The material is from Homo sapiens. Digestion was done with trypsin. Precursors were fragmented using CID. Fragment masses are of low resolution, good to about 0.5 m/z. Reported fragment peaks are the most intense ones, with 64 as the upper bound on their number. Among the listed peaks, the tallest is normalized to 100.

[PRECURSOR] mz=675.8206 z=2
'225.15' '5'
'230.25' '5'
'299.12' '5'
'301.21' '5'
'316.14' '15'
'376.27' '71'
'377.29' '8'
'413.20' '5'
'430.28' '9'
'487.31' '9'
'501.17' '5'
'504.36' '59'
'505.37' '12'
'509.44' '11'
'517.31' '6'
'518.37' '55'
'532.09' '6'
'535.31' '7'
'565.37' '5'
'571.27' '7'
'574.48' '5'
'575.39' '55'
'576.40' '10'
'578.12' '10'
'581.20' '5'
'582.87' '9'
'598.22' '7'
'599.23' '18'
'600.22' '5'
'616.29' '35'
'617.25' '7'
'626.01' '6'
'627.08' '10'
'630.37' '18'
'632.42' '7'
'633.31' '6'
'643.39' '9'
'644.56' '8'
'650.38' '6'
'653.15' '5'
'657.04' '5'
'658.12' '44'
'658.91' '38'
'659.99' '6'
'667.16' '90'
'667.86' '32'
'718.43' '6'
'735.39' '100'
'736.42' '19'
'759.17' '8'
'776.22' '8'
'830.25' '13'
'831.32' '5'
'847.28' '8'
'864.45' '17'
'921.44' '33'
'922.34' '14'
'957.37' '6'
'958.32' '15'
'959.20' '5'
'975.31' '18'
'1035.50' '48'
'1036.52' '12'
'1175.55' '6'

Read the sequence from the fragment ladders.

Converting the precursor at m/z 675.8206 (2+) to neutral mass gives 1349.627 Da.

Beginning at water plus a proton (19.018), read the y ions from the C-terminus:
y1 376.27: +357.25 = K(+229.16)
y2 504.36: +128.09 = Q
y3 575.39: +71.03 = A
y4 735.39: +160.00 = C(+57.02)
y5 864.45: +129.06 = E
y6 921.44: +56.99 = G
y7 1035.50: +114.06 = N
Beyond the last y ion, up to the whole peptide (MH+): 315.13 = a gap that could be E + W

b-ion ladder, read starting at the N-terminus, from a single proton (1.007):
b2 316.14: +315.13 = a gap that could be E + W
b3 430.28: +114.14 = N
b 616.29: +186.01 = a gap that could be W, or A + D, or E + G, or S + V
b 776.22: +159.93 = C(+57.02)
b 847.28: +71.06 = A
b 975.31: +128.03 = Q
Between the last b ion and the whole peptide (MH+ - H2O): 357.31 = K(+229.16)

Sequence with mass gaps: <gap 315.13>NGEC(+57.02)AQK(+229.16).

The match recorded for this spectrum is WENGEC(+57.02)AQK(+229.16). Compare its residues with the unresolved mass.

Gap 315.13 -> WE (315.122)
Its calculated mass is 1349.624 Da, and the precursor gives 1349.627.

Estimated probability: 99%
Matched peaks: {"299.12": "b2-NH3+", "316.14": "b2+", "376.27": "y1+", "377.29": "y1+ isotope", "413.20": "b3-NH3+", "430.28": "b3+", "487.31": "y2-NH3+ or b4+", "504.36": "y2+", "505.37": "y2+ isotope", "509.44": "y7-H2O++", "518.37": "y7++", "575.39": "y3+", "576.40": "y3+ isotope", "582.87": "y8++", "598.22": "b5-H2O+", "599.23": "b5-NH3+", "600.22": "b5-NH3+ isotope", "616.29": "b5+", "617.25": "b5+ isotope", "667.16": "precursor-H2O++", "718.43": "y4-NH3+", "735.39": "y4+", "736.42": "y4+ isotope", "759.17": "b6-NH3+", "776.22": "b6+", "830.25": "b7-NH3+", "831.32": "b7-NH3+ isotope", "847.28": "b7+", "864.45": "y5+", "921.44": "y6+", "922.34": "y6+ isotope", "957.37": "b8-H2O+", "958.32": "b8-NH3+", "959.20": "b8-NH3+ isotope", "975.31": "b8+", "1035.50": "y7+", "1036.52": "y7+ isotope"}